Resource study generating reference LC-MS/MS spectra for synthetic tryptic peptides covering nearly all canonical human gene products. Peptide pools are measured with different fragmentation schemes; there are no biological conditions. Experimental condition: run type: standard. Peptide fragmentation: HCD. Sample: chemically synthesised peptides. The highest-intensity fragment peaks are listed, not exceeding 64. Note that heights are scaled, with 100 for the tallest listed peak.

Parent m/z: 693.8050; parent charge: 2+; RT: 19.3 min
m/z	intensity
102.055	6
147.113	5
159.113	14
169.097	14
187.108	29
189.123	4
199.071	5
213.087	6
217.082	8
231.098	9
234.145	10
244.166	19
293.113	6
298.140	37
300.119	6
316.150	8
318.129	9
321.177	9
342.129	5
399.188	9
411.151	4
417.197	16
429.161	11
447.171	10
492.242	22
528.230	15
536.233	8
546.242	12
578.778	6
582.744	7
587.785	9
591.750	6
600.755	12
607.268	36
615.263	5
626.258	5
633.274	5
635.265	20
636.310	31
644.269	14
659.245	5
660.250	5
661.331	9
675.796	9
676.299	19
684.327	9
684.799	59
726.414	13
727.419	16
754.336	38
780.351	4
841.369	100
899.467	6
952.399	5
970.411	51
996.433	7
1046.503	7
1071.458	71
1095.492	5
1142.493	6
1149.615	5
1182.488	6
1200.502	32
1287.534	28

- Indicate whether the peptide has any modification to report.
  No, there is none to report.

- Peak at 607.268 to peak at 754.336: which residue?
  It works out to 147.068, which fits phenylalanine (F) (residue mass 147.068).

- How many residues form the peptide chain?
  The peptide has 13 residues.

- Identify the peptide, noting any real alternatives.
  VSETESFDGNSSK
Posterior probability: 99%

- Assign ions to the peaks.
  102.055  imm. E
147.113  y1
159.113  a2
169.097  b2-H2O
187.108  b2
199.071  int. SE-H2O
213.087  int. ET-H2O
217.082  int. SE
231.098  int. ET
234.145  y2
298.140  b3-H2O
300.119  int. SET-H2O
316.150  b3
318.129  int. SET
321.177  y3
399.188  b4-H2O
417.197  b4
447.171  int. SETE
492.242  y5
528.230  b5-H2O
536.233  y10(2+)
546.242  b5
591.750  y11-H2O(2+)
600.755  y11(2+)
607.268  y6
615.263  b6-H2O
633.274  b6
635.265  y12-H2O(2+)
644.269  y12(2+)
684.799  p-H2O(2+)
754.336  y7
841.369  y8
970.411  y9
1071.458  y10
1182.488  y11-H2O
1200.502  y11
1287.534  y12

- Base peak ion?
  Peak m/z 841.369 -> y8: the last 8 residues (SFDGNSSK), charge 1+.

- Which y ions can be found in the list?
  y1, y2, y3, y5, y6, y7, y8, y9, y10, y11 and y12.

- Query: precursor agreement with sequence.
  m/z calculated: 693.8046. Resulting error: +0.6 ppm.